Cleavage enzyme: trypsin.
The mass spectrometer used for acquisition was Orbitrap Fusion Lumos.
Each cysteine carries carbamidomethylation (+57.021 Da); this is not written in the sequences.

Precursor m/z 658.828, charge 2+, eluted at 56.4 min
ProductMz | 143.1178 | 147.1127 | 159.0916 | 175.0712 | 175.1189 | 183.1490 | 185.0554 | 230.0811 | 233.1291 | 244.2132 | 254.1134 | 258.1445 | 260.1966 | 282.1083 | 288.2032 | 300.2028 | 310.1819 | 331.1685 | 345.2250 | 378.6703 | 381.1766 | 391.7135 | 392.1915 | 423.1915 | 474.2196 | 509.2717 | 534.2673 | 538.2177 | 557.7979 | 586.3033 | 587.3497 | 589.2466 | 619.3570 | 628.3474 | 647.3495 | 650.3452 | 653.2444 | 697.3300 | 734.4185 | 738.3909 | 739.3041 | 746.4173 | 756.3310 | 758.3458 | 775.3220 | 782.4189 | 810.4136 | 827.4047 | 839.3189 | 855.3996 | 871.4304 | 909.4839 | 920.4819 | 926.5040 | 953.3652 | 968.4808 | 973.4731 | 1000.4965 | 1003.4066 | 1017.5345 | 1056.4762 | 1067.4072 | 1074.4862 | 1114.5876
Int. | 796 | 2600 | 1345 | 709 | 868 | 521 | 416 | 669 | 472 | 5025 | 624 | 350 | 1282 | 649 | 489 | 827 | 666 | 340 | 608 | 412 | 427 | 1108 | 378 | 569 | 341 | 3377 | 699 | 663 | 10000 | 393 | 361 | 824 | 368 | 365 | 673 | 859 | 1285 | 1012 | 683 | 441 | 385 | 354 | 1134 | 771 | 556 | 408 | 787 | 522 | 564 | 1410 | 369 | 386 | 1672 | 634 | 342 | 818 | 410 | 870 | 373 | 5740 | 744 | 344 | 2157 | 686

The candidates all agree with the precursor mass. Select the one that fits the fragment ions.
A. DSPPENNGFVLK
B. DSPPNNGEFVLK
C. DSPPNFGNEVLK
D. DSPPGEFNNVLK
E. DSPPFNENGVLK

Pick D, DSPPGEFNNVLK. b and y ion matches: 7 for A, 7 for B, 7 for C, 9 for D and 7 for E.

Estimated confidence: confident
Peak identities: {"y1": 147.1127, "y2": 260.1966, "y5": 587.3497, "y6": 734.4185, "y8": 920.4819, "y9": 1017.5345, "y9++": 509.2717, "y10": 1114.5876, "y10++": 557.7979, "b2-H2O": 185.0554, "b3-H2O": 282.1083, "a2": 175.0712, "int PPGE": 381.1766}
Another precursor seems to contribute: YPIEHGIVNNWDDM(ox)EK, charge 3, m/z 659.30; its peaks: y3 423.1915, y4 538.2177, y5 653.2444, b6 697.3300, b7 810.4136, y6 839.3189, b8 909.4839, y7 953.3652, y8 1067.4072